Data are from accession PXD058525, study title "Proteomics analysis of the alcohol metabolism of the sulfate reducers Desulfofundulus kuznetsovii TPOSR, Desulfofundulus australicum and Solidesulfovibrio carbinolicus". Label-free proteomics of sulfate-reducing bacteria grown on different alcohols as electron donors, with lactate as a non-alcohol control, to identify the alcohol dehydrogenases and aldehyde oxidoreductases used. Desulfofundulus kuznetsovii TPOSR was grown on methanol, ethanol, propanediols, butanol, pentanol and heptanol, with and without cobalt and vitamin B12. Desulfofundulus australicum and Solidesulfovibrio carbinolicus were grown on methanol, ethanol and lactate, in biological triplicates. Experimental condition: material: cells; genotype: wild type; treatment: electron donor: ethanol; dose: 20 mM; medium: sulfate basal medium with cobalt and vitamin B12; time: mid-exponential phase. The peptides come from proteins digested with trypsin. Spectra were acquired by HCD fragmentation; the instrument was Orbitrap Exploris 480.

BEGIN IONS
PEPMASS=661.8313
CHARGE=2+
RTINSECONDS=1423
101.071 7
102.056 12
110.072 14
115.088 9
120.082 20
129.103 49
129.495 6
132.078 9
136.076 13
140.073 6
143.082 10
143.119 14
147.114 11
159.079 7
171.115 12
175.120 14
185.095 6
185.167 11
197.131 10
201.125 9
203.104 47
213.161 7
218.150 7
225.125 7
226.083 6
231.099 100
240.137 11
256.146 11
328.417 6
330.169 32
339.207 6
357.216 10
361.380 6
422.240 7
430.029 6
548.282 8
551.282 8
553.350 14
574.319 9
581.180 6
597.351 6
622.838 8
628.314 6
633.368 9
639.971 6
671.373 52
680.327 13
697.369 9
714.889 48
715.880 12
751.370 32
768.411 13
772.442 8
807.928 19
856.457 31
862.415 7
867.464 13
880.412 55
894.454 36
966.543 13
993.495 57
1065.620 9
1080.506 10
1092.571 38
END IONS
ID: TEVLEAEEGFAK - firm
Theoretical neutral mass: 1321.6402 Da
Error: +6.0 ppm
Intensity explained: 49%
Backbone bonds with an ion: 9 of 11
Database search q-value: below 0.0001
Source protein: Adenylosuccinate lyase (C3Y92_19930, A0A4P6HRR1)
Measured neutral mass: 1321.648 Da
Ion assignments: 147.114 y1 | 218.150 y2 | 422.240 y4 | 551.282 y5 | 680.327 y6 | 751.370 y7 | 880.412 y8 | 993.495 y9 | 1092.571 y10 | 231.099 b2 | 330.169 b3 | 129.103 y1-H2O | 201.125 y2-NH3 | 862.415 y8-H2O | 203.104 a2 | 185.167 int(VL-CO) | 213.161 int(VL) | 102.056 Imm-E | 120.082 Imm-F